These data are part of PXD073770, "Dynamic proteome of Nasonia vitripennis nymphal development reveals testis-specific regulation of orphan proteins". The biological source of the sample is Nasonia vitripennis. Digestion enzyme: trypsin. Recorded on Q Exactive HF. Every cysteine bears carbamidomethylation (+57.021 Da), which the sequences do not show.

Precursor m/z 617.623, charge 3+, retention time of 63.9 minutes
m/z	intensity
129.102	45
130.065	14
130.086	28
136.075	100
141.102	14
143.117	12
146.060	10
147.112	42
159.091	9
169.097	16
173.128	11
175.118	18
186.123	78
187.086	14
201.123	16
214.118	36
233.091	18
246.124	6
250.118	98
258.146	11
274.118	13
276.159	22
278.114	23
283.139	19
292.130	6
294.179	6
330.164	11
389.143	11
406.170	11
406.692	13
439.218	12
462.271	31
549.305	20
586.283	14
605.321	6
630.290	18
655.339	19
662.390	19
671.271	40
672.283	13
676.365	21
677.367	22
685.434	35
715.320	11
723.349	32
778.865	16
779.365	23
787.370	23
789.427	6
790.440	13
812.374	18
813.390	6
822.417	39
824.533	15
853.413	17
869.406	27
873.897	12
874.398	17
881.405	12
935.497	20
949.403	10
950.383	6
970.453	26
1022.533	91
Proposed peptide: unidentified
Observed mass: 1849.847 Da